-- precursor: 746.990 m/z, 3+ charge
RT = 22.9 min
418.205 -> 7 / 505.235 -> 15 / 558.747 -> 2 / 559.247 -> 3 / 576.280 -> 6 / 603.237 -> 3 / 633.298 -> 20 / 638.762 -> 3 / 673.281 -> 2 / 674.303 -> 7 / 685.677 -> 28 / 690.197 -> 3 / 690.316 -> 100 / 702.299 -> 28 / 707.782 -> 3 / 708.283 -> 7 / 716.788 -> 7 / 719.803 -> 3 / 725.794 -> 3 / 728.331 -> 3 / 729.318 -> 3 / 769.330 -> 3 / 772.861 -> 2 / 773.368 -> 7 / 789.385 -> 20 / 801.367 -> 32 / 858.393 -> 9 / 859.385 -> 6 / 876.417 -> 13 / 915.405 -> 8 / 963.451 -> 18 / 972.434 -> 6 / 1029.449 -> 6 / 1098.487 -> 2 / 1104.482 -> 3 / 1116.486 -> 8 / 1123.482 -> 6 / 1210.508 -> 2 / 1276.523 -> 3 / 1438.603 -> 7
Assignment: DRGGC(cam)GVVGGGGSC(cam)SSVGGASGGER
Probability correct: 0.99
Bond coverage: 16 of 24; Organism: Homo sapiens
Labelled peaks: y(4)+ = 418.21, y(5)+ = 505.24, b(13)++ = 558.75, y(6)-NH3+ = 559.25, y(6)+ = 576.28, b(6)+ = 603.24, y(7)+ = 633.30, b(14)++ = 638.76, a(7)+ = 674.30, y(8)+ = 690.32, b(7)+ = 702.30, b(16)-H2O++ = 716.79, y(17)++ = 719.80, b(16)++ = 725.79, y(18)++ = 769.33, a(8)+ = 773.37, y(9)+ = 789.39, b(8)+ = 801.37, b(9)+ = 858.39, y(10)-NH3+ = 859.39, y(10)+ = 876.42, b(10)+ = 915.41, y(11)+ = 963.45, b(11)+ = 972.43, b(12)+ = 1029.45, b(13)-H2O+ = 1098.49, b(13)+ = 1116.49, y(12)+ = 1123.48, y(13)+ = 1210.51, b(14)+ = 1276.52, y(17)+ = 1438.60

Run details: This sample is of Homo sapiens origin. Experimental condition: strain: U2OS; treatment: hydroxyurea; time: 24 h; extract: His10-SUMO-2 conjugate purification (denaturing). Protein digestion was performed with trypsin. Precursors were fragmented using HCD.